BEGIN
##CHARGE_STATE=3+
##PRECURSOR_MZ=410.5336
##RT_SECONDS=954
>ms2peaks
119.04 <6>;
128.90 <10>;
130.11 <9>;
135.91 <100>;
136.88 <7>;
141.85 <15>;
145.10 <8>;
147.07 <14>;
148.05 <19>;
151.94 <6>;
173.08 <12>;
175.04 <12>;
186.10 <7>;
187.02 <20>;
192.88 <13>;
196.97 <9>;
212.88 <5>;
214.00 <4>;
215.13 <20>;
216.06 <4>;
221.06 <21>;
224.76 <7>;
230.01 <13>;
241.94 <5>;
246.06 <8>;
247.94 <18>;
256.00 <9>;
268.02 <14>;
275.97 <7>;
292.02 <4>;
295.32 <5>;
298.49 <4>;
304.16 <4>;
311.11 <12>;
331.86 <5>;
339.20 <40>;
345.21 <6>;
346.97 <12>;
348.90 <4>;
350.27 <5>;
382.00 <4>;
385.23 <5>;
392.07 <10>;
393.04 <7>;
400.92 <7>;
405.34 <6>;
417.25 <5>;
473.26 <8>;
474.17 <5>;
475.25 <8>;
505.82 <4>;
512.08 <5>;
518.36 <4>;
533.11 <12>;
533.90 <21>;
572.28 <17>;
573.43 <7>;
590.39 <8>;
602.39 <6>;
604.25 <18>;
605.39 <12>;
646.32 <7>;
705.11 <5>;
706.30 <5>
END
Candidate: YGYQKDQAEK - confident, 99%
Modified residues: none
Theoretical neutral mass: 1228.5724 Da
Mass error: +5.3 ppm
Explained intensity: 24%
Bonds covered: 6 of 9
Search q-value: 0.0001
From protein: UPF0337 protein YjbJ (yjbJ, P68207)
Protein positions: 47-56
Taxon: Escherichia coli
Measured neutral mass: 1228.579 Da
Peak identities: {"Imm-Y": 135.91, "y1": 147.07, "b2": 221.06, "y3": 346.97, "y4": 475.25, "b4": 512.08, "y5": 590.39}

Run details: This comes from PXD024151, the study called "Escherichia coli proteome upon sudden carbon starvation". The sample derives from Escherichia coli. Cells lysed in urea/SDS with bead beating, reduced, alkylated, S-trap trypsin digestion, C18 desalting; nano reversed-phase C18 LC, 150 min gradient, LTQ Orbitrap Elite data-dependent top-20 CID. Sample conditions: material: cells. For digestion, trypsin was used. The peptide ions were fragmented by CID; the mass spectrometer was LTQ Orbitrap Elite. The fragment scans are low resolution (about ±0.5 m/z).